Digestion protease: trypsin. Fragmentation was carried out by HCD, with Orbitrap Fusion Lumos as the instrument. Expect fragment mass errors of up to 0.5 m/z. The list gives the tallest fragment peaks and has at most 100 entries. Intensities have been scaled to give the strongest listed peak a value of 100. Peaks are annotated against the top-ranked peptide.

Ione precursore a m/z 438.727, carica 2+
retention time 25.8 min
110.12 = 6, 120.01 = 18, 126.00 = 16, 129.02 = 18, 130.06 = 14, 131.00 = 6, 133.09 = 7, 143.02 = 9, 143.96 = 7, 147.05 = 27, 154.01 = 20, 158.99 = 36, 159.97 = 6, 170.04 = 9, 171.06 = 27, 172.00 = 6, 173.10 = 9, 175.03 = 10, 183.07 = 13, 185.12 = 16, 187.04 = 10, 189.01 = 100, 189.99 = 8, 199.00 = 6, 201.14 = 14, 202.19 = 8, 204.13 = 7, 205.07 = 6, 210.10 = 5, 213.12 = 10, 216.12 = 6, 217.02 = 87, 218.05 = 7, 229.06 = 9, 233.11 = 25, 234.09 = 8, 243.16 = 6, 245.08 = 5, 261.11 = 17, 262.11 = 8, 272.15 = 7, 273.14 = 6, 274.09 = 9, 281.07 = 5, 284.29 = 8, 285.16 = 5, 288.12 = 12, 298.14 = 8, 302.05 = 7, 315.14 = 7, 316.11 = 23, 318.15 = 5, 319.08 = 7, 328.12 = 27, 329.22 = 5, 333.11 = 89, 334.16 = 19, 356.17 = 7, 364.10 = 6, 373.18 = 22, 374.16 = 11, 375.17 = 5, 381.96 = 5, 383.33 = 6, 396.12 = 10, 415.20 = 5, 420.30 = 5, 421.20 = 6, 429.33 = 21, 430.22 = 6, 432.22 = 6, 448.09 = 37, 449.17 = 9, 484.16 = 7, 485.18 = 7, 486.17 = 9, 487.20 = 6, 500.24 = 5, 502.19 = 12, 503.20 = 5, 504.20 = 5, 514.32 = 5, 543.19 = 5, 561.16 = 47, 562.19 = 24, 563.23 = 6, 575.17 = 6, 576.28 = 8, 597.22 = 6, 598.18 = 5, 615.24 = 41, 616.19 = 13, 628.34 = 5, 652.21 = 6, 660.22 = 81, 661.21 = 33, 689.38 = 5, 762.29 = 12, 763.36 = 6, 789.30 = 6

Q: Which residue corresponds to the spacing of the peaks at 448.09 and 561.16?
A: A gap of 113.07 fits leucine or isoleucine (L/I), residue mass 113.08.

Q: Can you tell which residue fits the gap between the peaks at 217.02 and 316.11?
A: Taking the difference yields 99.09, in agreement with valine (V), residue mass 99.07.

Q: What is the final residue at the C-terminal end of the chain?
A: Residue: lysine (K).

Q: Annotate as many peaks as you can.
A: 147.05 (y1) | 333.11 (y2) | 448.09 (y3) | 561.16 (y4) | 660.22 (y5) | 789.30 (y6) | 217.02 (b2) | 316.11 (b3) | 129.02 (y1-H2O) | 315.14 (y2-H2O) | 543.19 (y4-H2O) | 199.00 (b2-H2O) | 298.14 (b3-H2O) | 189.01 (a2) | 288.12 (a3) | 158.99 (Imm-W) | 449.17 (y3 iso1) | 661.21 (y5 iso1)

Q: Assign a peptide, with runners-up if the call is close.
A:
1. SEVLDWK, very high, 99%

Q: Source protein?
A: Exostosin-2 (EXT2, Q93063), residues 353 to 359.